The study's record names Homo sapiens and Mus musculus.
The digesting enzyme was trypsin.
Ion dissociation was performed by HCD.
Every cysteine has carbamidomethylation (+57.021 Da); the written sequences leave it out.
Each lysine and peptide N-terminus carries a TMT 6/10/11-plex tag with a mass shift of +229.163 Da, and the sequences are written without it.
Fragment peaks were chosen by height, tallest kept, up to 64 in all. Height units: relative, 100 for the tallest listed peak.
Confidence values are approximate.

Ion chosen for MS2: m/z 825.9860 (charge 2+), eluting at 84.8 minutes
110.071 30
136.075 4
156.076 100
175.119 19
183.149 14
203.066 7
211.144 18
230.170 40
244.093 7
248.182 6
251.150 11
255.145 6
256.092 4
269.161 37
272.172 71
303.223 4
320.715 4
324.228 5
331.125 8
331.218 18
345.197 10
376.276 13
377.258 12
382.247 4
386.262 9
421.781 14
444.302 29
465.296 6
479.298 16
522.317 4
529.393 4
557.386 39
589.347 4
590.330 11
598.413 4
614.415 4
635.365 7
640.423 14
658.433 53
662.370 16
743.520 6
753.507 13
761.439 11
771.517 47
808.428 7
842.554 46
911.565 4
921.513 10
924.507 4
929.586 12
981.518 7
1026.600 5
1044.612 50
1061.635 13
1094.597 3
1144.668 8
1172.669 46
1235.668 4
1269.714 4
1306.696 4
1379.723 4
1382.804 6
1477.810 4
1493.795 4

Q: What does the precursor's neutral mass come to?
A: It comes to 1649.957 Da, via (m/z − 1.00728) × 2.

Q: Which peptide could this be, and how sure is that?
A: TLITLASDQPLLH, confident

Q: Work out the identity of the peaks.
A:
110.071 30 immonium H
136.075 4 unassigned
156.076 100 y1
175.119 19 unassigned
183.149 14 PL-CO internal
203.066 7 SD internal
211.144 18 PL internal
230.170 40 whole tag
244.093 7 DQ internal
248.182 6 unassigned
251.150 11 y2-H2O
255.145 6 unassigned
256.092 4 unassigned
269.161 37 y2
272.172 71 unassigned
303.223 4 a1
320.715 4 unassigned
324.228 5 PLL internal
331.125 8 SDQ internal
331.218 18 b1
345.197 10 unassigned
376.276 13 unassigned
377.258 12 unassigned
382.247 4 y3
386.262 9 unassigned
421.781 14 unassigned
444.302 29 b2
465.296 6 unassigned
479.298 16 y4
522.317 4 unassigned
529.393 4 a3
557.386 39 b3
589.347 4 unassigned
590.330 11 y5-NH3
598.413 4 unassigned
614.415 4 unassigned
635.365 7 unassigned
640.423 14 b4-H2O
658.433 53 b4
662.370 16 unassigned
743.520 6 a5
753.507 13 b5-H2O
761.439 11 unassigned
771.517 47 b5
808.428 7 unassigned
842.554 46 b6
911.565 4 unassigned
921.513 10 unassigned
924.507 4 unassigned
929.586 12 b7
981.518 7 unassigned
1026.600 5 b8-H2O
1044.612 50 b8
1061.635 13 unassigned
1094.597 3 unassigned
1144.668 8 unassigned
1172.669 46 b9
1235.668 4 unassigned
1269.714 4 b10
1306.696 4 unassigned
1379.723 4 unassigned
1382.804 6 b11
1477.810 4 unassigned
1493.795 4 unassigned

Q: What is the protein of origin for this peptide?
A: Laminin subunit alpha-1 (Lama1, P19137, Mus musculus), residues 1175 to 1187.